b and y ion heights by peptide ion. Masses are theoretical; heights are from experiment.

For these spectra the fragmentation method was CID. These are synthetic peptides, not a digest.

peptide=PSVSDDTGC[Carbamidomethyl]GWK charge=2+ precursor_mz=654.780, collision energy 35
185.092 | 1 <b2+>
284.160 | 8 <b3+>
333.192 | 2 <y2+>
371.193 | 5 <b4+>
390.214 | 6 <y3+>
412.174 | 1 <y7++>
486.219 | 22 <b5+>
513.203 | 1 <y9++>
550.244 | 5 <y4+>
562.737 | 5 <y10++>
601.246 | 22 <b6+>
606.253 | 2 <y11++>
607.266 | 12 <y5+>
702.294 | 2 <b7+>
708.313 | 40 <y6+>
759.316 | 1 <b8+>
823.340 | 43 <y7+>
919.346 | 3 <b9+>
938.367 | 34 <y8+>
976.368 | 2 <b10+>
1025.399 | 100 <y9+>
1124.468 | 49 <y10+>
1162.447 | 7 <b11+>
1211.500 | 24 <y11+>

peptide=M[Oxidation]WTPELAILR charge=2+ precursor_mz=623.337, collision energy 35
175.119 | 1 <y1+>
288.203 | 7 <y2+>
293.208 | 1 <y5++>
334.122 | 53 <b2+>
357.729 | 1 <y6++>
401.287 | 8 <y3+>
406.255 | 2 <y7++>
435.170 | 37 <b3+>
456.779 | 3 <y8++>
472.324 | 7 <y4+>
532.222 | 2 <b4+>
549.819 | 3 <y9++>
585.408 | 6 <y5+>
661.265 | 1 <b5+>
714.451 | 2 <y6+>
774.349 | 2 <b6+>
811.504 | 100 <y7+>
845.386 | 3 <b7+>
912.551 | 40 <y8+>
958.470 | 5 <b8+>
1071.554 | 2 <b9+>
1098.631 | 2 <y9+>

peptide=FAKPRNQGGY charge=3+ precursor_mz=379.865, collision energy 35
174.108 | 1 <b3++>
182.081 | 15 <y1+>
219.113 | 4 <b2+>
239.103 | 5 <y2+>
296.124 | 1 <y3+>
300.684 | 1 <b5++>
347.208 | 1 <b3+>
357.706 | 1 <b6++>
396.193 | 1 <y7++>
421.735 | 3 <b7++>
424.183 | 1 <y4+>
444.261 | 1 <b4+>
450.246 | 9 <b8++>
460.241 | 11 <y8++>
478.757 | 100 <b9++>
495.759 | 11 <y9++>
538.226 | 1 <y5+>
600.362 | 1 <b5+>
694.327 | 1 <y6+>
714.405 | 1 <b6+>
791.379 | 1 <y7+>

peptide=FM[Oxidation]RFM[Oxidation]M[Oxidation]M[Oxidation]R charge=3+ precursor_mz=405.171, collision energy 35
175.119 | 4 <y1+>
226.110 | 4 <b3++>
235.099 | 2 <y3++>
295.111 | 7 <b2+>
299.644 | 7 <b4++>
308.616 | 2 <y4++>
322.154 | 3 <y2+>
373.162 | 42 <b5++>
382.150 | 5 <y5++>
446.679 | 3 <b6++>
451.212 | 5 <b3+>
460.201 | 72 <y6++>
469.190 | 18 <y3+>
520.197 | 2 <b7++>
533.719 | 100 <y7++>
598.281 | 6 <b4+>
616.225 | 5 <y4+>
745.316 | 1 <b5+>
763.294 | 2 <y5+>
892.351 | 1 <b6+>

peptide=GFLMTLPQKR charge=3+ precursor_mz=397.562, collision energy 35
152.111 | 1 <y2++>
175.119 | 1 <y1+>
205.097 | 11 <b2+>
216.140 | 1 <y3++>
264.666 | 1 <y4++>
303.214 | 1 <y2+>
318.181 | 6 <b3+>
321.208 | 2 <y5++>
371.732 | 8 <y6++>
431.272 | 1 <y3+>
437.252 | 26 <y7++>
449.222 | 1 <b4+>
493.794 | 100 <y8++>
508.784 | 1 <b9++>
528.325 | 1 <y4+>
550.269 | 1 <b5+>
567.329 | 1 <y9++>
641.409 | 1 <y5+>
663.353 | 1 <b6+>
742.457 | 1 <y6+>
760.406 | 1 <b7+>

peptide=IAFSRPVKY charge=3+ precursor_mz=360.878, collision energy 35
182.081 | 1 <y1+>
185.128 | 11 <b2+>
253.652 | 1 <y4++>
288.169 | 1 <b5++>
310.176 | 1 <y2+>
331.703 | 1 <y5++>
332.197 | 1 <b3+>
375.219 | 3 <y6++>
409.245 | 1 <y3+>
419.229 | 1 <b4+>
448.753 | 100 <y7++>
484.272 | 41 <y8++>
506.297 | 1 <y4+>
575.330 | 1 <b5+>
662.398 | 1 <y5+>
749.430 | 1 <y6+>
771.451 | 1 <b7+>
896.499 | 1 <y7+>

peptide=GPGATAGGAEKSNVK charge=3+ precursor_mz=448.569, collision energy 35
147.113 | 1 <y1+>
155.081 | 3 <b2+>
212.103 | 2 <b3+>
224.132 | 1 <y4++>
246.181 | 1 <y2+>
283.140 | 5 <b4+>
288.179 | 1 <y5++>
352.701 | 1 <y6++>
360.224 | 1 <y3+>
384.188 | 1 <b5+>
388.219 | 1 <y7++>
416.730 | 1 <y8++>
447.256 | 1 <y4+>
449.225 | 1 <b11++>
455.225 | 1 <b6+>
480.759 | 12 <y10++>
492.741 | 1 <b12++>
512.246 | 1 <b7+>
531.283 | 25 <y11++>
549.762 | 1 <b13++>
566.801 | 6 <y12++>
569.268 | 1 <b8+>
575.351 | 1 <y5+>
595.312 | 100 <y13++>
599.297 | 1 <b14++>
640.305 | 1 <b9+>
643.839 | 1 <y14++>
704.394 | 1 <y6+>
769.348 | 1 <b10+>
775.431 | 1 <y7+>
832.452 | 1 <y8+>
889.474 | 1 <y9+>
897.442 | 1 <b11+>
960.511 | 1 <y10+>
1061.559 | 1 <y11+>
1098.517 | 1 <b13+>